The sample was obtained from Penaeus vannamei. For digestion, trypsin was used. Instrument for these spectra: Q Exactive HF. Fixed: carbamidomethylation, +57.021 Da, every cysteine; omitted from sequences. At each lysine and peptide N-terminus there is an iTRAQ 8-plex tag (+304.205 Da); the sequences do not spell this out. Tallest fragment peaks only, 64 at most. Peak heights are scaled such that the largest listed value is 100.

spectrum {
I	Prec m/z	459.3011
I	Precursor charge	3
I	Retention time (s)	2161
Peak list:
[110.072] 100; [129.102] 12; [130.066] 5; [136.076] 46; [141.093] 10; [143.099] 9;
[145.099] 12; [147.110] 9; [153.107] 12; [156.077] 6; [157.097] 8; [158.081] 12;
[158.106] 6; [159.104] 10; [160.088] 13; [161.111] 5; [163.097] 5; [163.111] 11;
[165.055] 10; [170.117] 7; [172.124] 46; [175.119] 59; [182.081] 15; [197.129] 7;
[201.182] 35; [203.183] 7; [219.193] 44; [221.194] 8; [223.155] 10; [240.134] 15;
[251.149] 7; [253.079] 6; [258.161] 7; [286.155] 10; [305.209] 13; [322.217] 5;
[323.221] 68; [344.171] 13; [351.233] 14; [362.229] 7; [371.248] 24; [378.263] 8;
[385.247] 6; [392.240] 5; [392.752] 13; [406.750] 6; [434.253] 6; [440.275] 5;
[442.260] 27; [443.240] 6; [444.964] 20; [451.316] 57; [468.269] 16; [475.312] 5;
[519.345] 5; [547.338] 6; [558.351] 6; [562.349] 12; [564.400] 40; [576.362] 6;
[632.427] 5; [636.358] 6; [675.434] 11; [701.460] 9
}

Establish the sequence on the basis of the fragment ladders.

The 3+ precursor at m/z 459.3011 corresponds to a neutral mass of 1374.881 Da.

y ladder from the C-terminus, baseline water + proton = 19.018:
y1 451.316: +432.298 = K(+304.21)
y2 564.400: +113.084 = L/I
y3 701.460: +137.060 = H
Gap from the last y ion to MH+: 674.43 = residues not identified by this step

Series: b; read from: N-terminus; start: a proton (1.007):
b1 362.229: +361.222 = G with the terminal +304.21
b2 475.312: +113.083 = L/I
b3 562.349: +87.037 = S
b4 675.434: +113.085 = L/I
From the final b ion to the full peptide (MH+, water subtracted): 682.44 = residues not identified by this step

So the match is GISIHIK, and its mass works out to 1374.881 Da. The masses do not tell L from I, so that choice is not read from the ladders.

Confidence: 0.98
Fragment matches:
| m/z | ion |
|---|---|
| 110.07 | imm. H |
| 305.21 | whole tag |
| 351.23 | y3^2 |
| 362.23 | b1 |
| 406.75 | b5^2 |
| 451.32 | y1 |
| 475.31 | b2 |
| 562.35 | b3 |
| 564.40 | y2 |
| 675.43 | b4 |
| 701.46 | y3 |